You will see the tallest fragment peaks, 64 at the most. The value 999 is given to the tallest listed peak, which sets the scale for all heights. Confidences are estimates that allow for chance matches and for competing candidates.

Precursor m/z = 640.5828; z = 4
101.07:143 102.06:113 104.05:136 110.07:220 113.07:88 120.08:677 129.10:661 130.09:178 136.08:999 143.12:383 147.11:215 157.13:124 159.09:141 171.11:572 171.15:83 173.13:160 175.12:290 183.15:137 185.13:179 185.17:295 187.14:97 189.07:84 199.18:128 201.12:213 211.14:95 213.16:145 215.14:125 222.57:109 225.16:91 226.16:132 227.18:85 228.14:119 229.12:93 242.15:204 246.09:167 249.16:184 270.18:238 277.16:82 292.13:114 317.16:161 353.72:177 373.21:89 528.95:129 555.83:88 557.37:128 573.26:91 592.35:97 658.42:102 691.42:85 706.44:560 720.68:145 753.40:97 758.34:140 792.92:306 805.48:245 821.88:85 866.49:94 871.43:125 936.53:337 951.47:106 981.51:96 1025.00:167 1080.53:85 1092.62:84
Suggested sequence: VAVIQFSDDPKVEFLLNAHSSKD - very likely
PTMs: none
Chemical formula: C115H179N29O37
Mass error: +0.2 ppm
Explained intensity: 29%
Cleavages seen: 8 of 22
Organism: Homo sapiens
Order taken from the database: V1-A2, I4-Q5, S7-D9, P10-L15, N17-A18, H19-D23
Matched peaks:
101.07 143 imm(Q)
102.06 113 imm(E)
104.05 136 unknown
110.07 220 imm(H)
113.07 88 unknown
120.08 677 imm(F)
129.10 661 unknown
130.09 178 unknown
136.08 999 unknown
143.12 383 a2
147.11 215 unknown
157.13 124 unknown
159.09 141 unknown
171.11 572 b2
171.15 83 unknown
173.13 160 unknown
175.12 290 unknown
183.15 137 unknown
185.13 179 unknown
185.17 295 unknown
187.14 97 unknown
189.07 84 unknown
199.18 128 unknown
201.12 213 unknown
211.14 95 unknown
213.16 145 unknown
215.14 125 unknown
222.57 109 unknown
225.16 91 unknown
226.16 132 unknown
227.18 85 unknown
228.14 119 unknown
229.12 93 unknown
242.15 204 unknown
246.09 167 unknown
249.16 184 unknown
270.18 238 b3
277.16 82 unknown
292.13 114 unknown
317.16 161 unknown
353.72 177 unknown
373.21 89 unknown
528.95 129 y14 3+
555.83 88 unknown
557.37 128 unknown
573.26 91 y5
592.35 97 unknown
658.42 102 unknown
691.42 85 unknown
706.44 560 unknown
720.68 145 unknown
753.40 97 unknown
758.34 140 y7
792.92 306 y14 2+
805.48 245 unknown
821.88 85 unknown
866.49 94 unknown
871.43 125 y8
936.53 337 unknown
951.47 106 y17 2+
981.51 96 unknown
1025.00 167 y18 2+
1080.53 85 y19-NH3 2+
1092.62 84 unknown

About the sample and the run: The sample was sourced from Homo sapiens. Ion dissociation was performed by HCD.